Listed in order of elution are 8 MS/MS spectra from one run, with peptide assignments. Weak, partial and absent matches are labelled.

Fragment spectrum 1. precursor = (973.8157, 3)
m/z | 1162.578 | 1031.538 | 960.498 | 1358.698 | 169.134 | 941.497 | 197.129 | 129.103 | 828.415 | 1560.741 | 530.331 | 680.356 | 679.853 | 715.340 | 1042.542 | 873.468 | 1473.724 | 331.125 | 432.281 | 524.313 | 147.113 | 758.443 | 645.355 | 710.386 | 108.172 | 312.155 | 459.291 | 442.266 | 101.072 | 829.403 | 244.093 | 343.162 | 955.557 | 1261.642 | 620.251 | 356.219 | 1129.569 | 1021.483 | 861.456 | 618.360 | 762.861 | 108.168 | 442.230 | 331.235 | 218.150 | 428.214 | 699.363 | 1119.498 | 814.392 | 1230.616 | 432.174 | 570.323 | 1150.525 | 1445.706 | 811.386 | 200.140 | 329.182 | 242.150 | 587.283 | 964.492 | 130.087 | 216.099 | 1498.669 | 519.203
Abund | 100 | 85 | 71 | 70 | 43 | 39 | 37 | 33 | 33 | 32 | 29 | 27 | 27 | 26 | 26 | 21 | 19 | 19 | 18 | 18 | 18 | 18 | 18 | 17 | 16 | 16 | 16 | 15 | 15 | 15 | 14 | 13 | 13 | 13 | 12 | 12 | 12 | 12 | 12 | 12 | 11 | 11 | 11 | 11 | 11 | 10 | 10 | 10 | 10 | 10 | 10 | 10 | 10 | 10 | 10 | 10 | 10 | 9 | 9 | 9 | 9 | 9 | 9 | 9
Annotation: nothing assigned
Call: no confident match

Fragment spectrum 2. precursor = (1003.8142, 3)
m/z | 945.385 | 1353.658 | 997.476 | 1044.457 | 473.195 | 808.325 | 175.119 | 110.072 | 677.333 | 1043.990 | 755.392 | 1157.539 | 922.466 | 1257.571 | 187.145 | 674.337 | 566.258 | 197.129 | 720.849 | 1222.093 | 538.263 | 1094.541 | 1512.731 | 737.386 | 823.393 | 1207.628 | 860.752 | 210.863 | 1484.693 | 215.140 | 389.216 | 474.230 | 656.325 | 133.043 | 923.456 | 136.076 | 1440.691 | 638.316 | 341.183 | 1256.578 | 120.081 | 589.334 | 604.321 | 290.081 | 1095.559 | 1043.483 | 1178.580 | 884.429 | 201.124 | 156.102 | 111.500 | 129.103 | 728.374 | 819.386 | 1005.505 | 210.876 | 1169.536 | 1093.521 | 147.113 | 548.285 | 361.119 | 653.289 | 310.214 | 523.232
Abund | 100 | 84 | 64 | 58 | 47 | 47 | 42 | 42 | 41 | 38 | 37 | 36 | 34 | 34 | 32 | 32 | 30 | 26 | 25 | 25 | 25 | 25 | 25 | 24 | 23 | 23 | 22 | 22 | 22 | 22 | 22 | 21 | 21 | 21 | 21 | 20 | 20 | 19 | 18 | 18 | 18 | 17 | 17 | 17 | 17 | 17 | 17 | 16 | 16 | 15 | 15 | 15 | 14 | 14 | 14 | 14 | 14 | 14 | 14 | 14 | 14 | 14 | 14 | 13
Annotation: {"175.119": "y1 +R", "474.230": "y4 +PSD", "808.325": "y7 +SC[Carbamidomethyl]S", "945.385": "y8 +H", "473.195": "y8++", "1044.457": "y9 +V", "1157.539": "y10 +L", "1353.658": "y12 +PV", "677.333": "y12++", "1440.691": "y13 +S", "720.849": "y13++", "1043.483": "y19++", "566.258": "b5", "653.289": "b6 +S", "823.393": "b8 +GL", "922.466": "b9 +V", "1094.541": "b11 +TA", "1207.628": "b12 +L", "604.321": "b12++", "1005.505": "b10-H2O", "215.140": "a2", "538.263": "a5", "997.476": "parent-NH3+++", "197.129": "internal PV", "201.124": "internal VT", "290.081": "internal C[Carbamidomethyl]E", "310.214": "internal PVL", "361.119": "internal C[Carbamidomethyl]EA", "110.072": "immonium H", "133.043": "immonium C(cam)", "1043.990": "y19++ M+1"}
Call: ELDAHSGLVTALC[Carbamidomethyl]EASPVLVHSC[Carbamidomethyl]SPSDR with an M+2 precursor, probability 0.99
Modified residues: carbamidomethylation on C13 and carbamidomethylation on C23

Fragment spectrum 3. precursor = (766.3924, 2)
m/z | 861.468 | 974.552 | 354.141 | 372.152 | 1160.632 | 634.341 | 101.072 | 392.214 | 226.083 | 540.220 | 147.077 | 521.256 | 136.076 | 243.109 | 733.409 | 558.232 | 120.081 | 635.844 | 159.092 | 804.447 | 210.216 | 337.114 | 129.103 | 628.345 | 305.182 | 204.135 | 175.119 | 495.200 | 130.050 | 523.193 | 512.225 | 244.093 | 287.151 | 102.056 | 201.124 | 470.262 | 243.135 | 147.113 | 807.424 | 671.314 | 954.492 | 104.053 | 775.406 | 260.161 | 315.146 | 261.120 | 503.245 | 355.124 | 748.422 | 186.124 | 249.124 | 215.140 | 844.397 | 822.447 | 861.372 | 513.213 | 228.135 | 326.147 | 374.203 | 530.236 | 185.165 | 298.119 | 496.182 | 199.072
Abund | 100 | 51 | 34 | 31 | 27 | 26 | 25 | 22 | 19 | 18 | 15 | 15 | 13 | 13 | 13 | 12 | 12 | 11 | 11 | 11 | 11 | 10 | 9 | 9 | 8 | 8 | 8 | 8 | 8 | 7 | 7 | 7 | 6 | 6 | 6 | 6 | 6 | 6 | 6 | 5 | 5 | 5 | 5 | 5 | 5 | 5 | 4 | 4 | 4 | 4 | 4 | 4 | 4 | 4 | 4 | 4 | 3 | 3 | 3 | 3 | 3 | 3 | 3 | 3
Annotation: {"147.113": "y1 +K", "204.135": "y2 +G", "305.182": "y3 +T", "392.214": "y4 +S", "521.256": "y5 +E", "634.341": "y6 +L", "733.409": "y7 +V", "804.447": "y8 +A", "861.468": "y9 +G", "974.552": "y10 +L", "1160.632": "y11 +W", "244.093": "b2 +Q[Deamidated]N", "372.152": "b3 +Q", "558.232": "b4 +W", "671.314": "b5 +L", "129.103": "y1-H2O", "186.124": "y2-H2O", "374.203": "y4-H2O", "503.245": "y5-H2O", "635.844": "y12-H2O++", "226.083": "b2-H2O", "354.141": "b3-H2O", "355.124": "b3-NH3", "540.220": "b4-H2O", "102.056": "a1", "530.236": "a4", "215.140": "internal LE-CO", "228.135": "internal GAV", "243.109": "internal NQ", "243.135": "internal LE", "287.151": "internal QW-CO", "315.146": "internal QW", "101.072": "immonium Q", "159.092": "immonium W"}
Call: Q[Deamidated]NQWLGAVLESTGK, probability 0.98
Modified residues: deamidation on Q1

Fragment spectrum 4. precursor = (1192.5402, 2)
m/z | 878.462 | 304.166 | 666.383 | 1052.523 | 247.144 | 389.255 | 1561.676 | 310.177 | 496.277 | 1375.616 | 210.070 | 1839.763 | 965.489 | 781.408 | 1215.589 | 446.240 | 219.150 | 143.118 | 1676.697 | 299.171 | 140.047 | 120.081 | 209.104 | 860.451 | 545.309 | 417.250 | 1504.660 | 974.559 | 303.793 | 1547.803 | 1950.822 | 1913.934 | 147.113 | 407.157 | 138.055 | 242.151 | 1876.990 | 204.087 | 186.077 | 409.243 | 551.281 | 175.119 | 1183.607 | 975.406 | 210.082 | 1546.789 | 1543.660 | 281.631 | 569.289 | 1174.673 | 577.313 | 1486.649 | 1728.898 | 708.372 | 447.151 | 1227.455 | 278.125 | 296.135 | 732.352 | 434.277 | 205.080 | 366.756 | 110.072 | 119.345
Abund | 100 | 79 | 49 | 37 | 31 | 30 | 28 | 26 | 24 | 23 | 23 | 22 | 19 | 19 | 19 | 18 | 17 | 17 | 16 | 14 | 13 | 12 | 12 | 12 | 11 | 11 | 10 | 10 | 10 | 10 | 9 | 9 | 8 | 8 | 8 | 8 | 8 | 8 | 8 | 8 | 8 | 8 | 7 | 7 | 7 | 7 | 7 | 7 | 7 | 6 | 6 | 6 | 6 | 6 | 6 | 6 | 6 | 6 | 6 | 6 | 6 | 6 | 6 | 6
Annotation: {"147.113": "y1 +K", "310.177": "y2 +Y", "409.243": "y3 +V", "496.277": "y4 +S", "666.383": "y6 +GL", "781.408": "y7 +N[Deamidated]", "878.462": "y8 +P", "965.489": "y9 +S", "1052.523": "y10 +S", "1215.589": "y11 +Y", "1375.616": "y12 +C[Carbamidomethyl]", "1504.660": "y13 +E", "1561.676": "y14 +G", "1676.697": "y15 +D", "1839.763": "y16 +Y", "247.144": "b2 +VF", "304.166": "b3 +G", "417.250": "b4 +I", "545.309": "b5 +Q", "708.372": "b6 +Y", "860.451": "y8-H2O", "1486.649": "y13-H2O", "1543.660": "y14-H2O", "1950.822": "y17-NH3", "975.406": "y17-H2O++", "219.150": "a2", "389.255": "a4", "242.151": "internal IQ", "299.171": "internal GIQ", "407.157": "internal QYD", "446.240": "internal FGIQ", "569.289": "internal PN[Deamidated]GLSV", "120.081": "immonium F"}
Call: VFGIQYDGEC[Carbamidomethyl]YSSPN[Deamidated]GLSVYK, probability 0.99
Modified residues: carbamidomethylation on C10 and deamidation on N15

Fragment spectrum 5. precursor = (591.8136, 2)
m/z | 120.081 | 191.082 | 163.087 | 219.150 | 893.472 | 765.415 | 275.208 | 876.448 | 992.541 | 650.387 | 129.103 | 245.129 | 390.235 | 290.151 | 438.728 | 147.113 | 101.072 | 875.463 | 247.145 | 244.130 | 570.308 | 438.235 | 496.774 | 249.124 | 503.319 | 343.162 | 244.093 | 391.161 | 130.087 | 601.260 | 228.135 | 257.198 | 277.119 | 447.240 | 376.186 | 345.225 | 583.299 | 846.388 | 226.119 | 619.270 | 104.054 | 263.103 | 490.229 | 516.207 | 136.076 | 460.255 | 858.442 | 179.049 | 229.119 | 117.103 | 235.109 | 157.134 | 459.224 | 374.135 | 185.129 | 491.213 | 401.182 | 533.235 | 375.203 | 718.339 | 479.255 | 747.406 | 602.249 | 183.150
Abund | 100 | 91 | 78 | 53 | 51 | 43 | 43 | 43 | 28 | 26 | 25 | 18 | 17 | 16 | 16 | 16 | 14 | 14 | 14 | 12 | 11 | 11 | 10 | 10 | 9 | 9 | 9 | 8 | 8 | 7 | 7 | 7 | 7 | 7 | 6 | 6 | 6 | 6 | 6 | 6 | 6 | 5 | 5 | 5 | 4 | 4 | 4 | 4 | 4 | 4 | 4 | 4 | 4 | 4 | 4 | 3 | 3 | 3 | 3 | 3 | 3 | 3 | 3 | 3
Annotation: {"147.113": "y1 +K", "275.208": "y2 +K", "390.235": "y3 +D", "503.319": "y4 +L", "650.387": "y5 +F", "765.415": "y6 +D", "893.472": "y7 +Q", "447.240": "y7++", "992.541": "y8 +V", "496.774": "y8++", "191.082": "b1 +[Carbamyl]-F", "290.151": "b2 +V", "533.235": "b4 +QD", "129.103": "y1-H2O", "130.087": "y1-NH3", "257.198": "y2-H2O", "747.406": "y6-H2O", "875.463": "y7-H2O", "876.448": "y7-NH3", "438.235": "y7-H2O++", "438.728": "y7-NH3++", "401.182": "b3-NH3", "516.207": "b4-NH3", "163.087": "a1", "583.299": "parent-NH3++", "228.135": "internal VQ", "229.119": "internal LD", "235.109": "internal DF-CO", "244.093": "internal QD", "244.130": "internal DK", "263.103": "internal DF", "343.162": "internal VQD", "376.186": "internal DFL", "391.161": "internal QDF", "490.229": "internal VQDF", "491.213": "internal DFLD", "101.072": "immonium Q", "120.081": "immonium F"}
Call: [Carbamyl]-FVQDFLDKK, probability 0.85
Modified residues: carbamylation on the N-terminus

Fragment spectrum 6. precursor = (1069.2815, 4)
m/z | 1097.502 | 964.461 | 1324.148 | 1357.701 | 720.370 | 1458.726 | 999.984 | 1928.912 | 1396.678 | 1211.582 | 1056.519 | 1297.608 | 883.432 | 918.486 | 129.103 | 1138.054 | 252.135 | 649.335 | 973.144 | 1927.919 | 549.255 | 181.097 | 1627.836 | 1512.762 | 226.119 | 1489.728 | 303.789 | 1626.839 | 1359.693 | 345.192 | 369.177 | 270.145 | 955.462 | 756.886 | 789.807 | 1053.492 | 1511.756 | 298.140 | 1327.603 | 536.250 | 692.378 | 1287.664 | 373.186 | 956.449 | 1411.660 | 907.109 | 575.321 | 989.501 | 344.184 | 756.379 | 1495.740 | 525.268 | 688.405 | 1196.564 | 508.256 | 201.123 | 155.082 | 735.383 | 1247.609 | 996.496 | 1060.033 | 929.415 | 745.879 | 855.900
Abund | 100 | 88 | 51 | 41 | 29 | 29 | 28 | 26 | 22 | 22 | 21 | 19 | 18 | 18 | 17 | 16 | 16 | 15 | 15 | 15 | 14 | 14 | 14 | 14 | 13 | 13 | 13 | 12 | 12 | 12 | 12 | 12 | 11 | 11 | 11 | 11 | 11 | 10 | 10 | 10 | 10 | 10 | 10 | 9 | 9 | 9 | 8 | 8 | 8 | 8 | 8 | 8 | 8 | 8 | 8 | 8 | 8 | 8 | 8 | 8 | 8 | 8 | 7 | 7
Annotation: {"525.268": "y4", "1489.728": "y13", "1927.919": "y17", "964.461": "y17++", "999.984": "y18++ +A", "1056.519": "y19++ +L", "1138.054": "y20++ +Y", "1211.582": "y21++ +F", "1324.148": "y24++ +PGA", "1458.726": "y27++ +PTA", "996.496": "y28+++ +A", "575.321": "b5", "688.405": "b6 +I", "918.486": "b8 +ET", "1357.701": "b13", "1626.839": "b16 +PTA", "129.103": "y1-H2O", "955.462": "y17-H2O++", "226.119": "internal APG", "252.135": "internal TPA-H2O", "270.145": "internal TPA", "298.140": "internal PAE", "344.184": "internal IET", "369.177": "internal PAEA", "373.186": "internal PGAF", "536.250": "internal PGAFY", "649.335": "internal PGAFYL", "1627.836": "b16 M+1", "1928.912": "y17 M+1"}
Call: AKFEVIETPAEAAPTAPGAFYLAPPEDGSRPGTFYVNTYK with an M+1 precursor, probability 0.90
Modified residues: none

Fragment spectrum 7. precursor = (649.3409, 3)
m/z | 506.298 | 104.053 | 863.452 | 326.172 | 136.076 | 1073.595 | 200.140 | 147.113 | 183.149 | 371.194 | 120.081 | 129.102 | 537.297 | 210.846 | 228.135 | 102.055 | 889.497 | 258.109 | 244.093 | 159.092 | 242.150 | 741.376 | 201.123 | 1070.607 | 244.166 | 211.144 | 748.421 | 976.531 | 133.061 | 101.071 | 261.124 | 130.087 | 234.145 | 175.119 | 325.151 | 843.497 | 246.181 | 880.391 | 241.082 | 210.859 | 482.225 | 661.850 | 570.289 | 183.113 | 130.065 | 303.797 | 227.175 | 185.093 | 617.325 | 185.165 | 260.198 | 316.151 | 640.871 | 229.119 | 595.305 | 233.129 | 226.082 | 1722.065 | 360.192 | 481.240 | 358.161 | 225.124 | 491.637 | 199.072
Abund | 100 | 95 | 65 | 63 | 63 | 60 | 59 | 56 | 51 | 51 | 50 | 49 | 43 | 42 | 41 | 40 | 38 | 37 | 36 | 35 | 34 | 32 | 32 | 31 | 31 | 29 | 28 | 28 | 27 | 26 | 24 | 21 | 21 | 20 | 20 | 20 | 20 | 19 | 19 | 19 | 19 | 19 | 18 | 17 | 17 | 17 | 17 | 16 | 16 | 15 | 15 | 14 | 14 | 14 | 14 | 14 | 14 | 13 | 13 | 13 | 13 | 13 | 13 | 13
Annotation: {"147.113": "y1 +K", "246.181": "y2 +V", "506.298": "y4 +PY", "748.421": "y6 +LE", "863.452": "y7 +D", "976.531": "y8 +L", "1073.595": "y9 +P", "537.297": "y9++", "242.150": "b2 +LQ", "371.194": "b3 +E", "741.376": "b6 +LQE", "129.102": "y1-H2O", "130.087": "y1-NH3", "617.325": "y5-H2O", "225.124": "b2-NH3", "595.305": "b5-NH3", "326.172": "internal PLD", "358.161": "internal DLE", "360.192": "internal PYV", "101.071": "immonium Q", "102.055": "immonium E", "104.053": "immonium M", "136.076": "immonium Y"}
Call: LQELQEMPLDLEPYVK with an M+1 precursor, probability 0.99
Modified residues: none

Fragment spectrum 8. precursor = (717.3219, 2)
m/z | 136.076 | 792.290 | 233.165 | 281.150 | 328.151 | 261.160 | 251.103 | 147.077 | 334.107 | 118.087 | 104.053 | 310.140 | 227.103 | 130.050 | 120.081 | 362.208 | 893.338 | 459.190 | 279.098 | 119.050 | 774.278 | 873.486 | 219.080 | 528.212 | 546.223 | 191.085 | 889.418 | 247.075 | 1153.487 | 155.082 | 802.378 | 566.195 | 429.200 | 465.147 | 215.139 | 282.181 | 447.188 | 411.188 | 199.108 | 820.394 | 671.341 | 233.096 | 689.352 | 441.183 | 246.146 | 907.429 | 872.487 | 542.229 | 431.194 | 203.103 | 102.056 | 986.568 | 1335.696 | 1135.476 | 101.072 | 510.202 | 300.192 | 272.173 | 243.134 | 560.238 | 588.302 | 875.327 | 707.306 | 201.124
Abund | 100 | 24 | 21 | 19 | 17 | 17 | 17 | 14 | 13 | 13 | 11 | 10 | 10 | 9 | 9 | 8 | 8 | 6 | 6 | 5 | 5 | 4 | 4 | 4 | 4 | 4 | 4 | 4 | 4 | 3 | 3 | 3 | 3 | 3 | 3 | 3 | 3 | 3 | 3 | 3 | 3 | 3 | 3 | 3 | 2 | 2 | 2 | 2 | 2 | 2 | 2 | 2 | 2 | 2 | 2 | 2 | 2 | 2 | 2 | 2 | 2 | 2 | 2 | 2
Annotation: {"118.087": "y1 +V", "281.150": "y2 +Y", "261.160": "b2 +FI", "362.208": "b3 +T", "588.302": "b5 +PE", "689.352": "b6 +T", "820.394": "b7 +M", "907.429": "b8 +S", "1153.487": "b10 +MD", "671.341": "b6-H2O", "802.378": "b7-H2O", "889.418": "b8-H2O", "1135.476": "b10-H2O", "233.165": "a2", "191.085": "internal MS-CO", "199.108": "internal TP", "215.139": "internal IT", "219.080": "internal MS", "227.103": "internal PE", "233.096": "internal TM", "247.075": "internal MD", "251.103": "internal DY-CO", "279.098": "internal DY", "310.140": "internal TPE-H2O", "328.151": "internal TPE", "334.107": "internal SMD", "429.200": "internal TPET", "459.190": "internal PETM", "465.147": "internal MSMD", "546.223": "internal PETMS", "102.056": "immonium E", "104.053": "immonium M", "120.081": "immonium F", "136.076": "immonium Y"}
Call: FITPETMSMDYV, probability 0.99
Modified residues: none

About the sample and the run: Species: Actinia fragacea. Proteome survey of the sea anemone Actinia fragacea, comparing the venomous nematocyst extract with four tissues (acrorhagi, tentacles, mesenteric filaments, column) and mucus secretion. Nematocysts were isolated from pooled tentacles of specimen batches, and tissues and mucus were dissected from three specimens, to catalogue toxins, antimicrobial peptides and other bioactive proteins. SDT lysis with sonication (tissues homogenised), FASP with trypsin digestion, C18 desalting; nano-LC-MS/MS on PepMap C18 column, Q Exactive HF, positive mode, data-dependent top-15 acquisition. Sample details: extract: SDT buffer protein extract, trypsin digest. Cleavage enzyme: trypsin. Instrument: Q Exactive HF (fragmentation by HCD).